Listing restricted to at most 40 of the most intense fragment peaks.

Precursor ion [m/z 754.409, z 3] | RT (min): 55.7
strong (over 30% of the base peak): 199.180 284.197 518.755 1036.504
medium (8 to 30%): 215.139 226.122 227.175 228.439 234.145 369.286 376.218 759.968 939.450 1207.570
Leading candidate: IIGITSIVGVTGNPGQTNYAASK [0.90]
Modifications: none; Calculated monoisotopic mass: 2260.2063 Da; Cleavages seen: 7 of 22; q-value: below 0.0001; Source protein: 3-oxoacyl-[acyl-carrier-protein] reductase (CCNA_01747, A0A0H3C8Q3); Position in protein: 135-157; Organism: Caulobacter vibrioides; Precursor neutral mass: 2260.205 Da; Order taken from the database: I4-T11, G12-N13, G15-Y19, S22-K23
Fragment matches: 199.180 is a2 | 215.139 is int. IT | 227.175 is b2 | 234.145 is y2 | 284.197 is b3 | 376.218 is y4 | 518.755 is y10(2+) | 939.450 is y9 | 1036.504 is y10 | 1207.570 is y12

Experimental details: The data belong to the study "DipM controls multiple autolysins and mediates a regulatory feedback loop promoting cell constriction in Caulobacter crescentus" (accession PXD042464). In terms of species, the sample is from Caulobacter vibrioides. The study maps protein interaction partners of the cell-division regulator DipM and its autolysin targets in Caulobacter crescentus by crosslinking co-immunoprecipitation and mass spectrometry. These runs belong to the SdpA-FLAG bait experiment, in which the FLAG-tagged lytic transglycosylase SdpA is compared with an untagged SdpA control strain. Conditions of this sample: strain: NA1000 derivative; material: cells; extract: anti-FLAG co-immunoprecipitation after formaldehyde crosslinking. The proteins had been digested by trypsin. The spectra come from Q Exactive Plus, and fragmentation was by HCD.